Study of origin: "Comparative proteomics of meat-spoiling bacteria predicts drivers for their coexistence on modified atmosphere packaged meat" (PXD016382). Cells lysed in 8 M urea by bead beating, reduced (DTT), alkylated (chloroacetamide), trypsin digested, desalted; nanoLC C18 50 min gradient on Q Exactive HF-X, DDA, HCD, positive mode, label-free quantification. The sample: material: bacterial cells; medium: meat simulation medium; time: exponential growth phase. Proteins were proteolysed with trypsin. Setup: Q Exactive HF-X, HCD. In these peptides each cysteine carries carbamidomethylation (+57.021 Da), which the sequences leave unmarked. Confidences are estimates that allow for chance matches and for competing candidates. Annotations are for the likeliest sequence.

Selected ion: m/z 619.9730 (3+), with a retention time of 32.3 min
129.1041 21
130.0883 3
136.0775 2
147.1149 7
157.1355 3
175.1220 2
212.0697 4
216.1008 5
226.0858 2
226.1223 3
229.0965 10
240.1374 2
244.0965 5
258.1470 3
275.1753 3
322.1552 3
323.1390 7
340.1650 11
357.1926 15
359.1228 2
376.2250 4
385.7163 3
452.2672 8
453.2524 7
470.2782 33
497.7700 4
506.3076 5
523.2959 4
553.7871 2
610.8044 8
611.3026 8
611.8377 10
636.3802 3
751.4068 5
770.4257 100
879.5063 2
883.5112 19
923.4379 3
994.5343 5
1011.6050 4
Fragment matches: y1 = 147.1149, y1-NH3 = 130.0883, y2-NH3 = 258.1470, y2 = 275.1753, y7 = 923.4379, b4-NH3++ = 226.0858
Call: ESNHPIEKPFSDW(+15.99)QK (0.35)
Precursor neutral mass: 1856.897 Da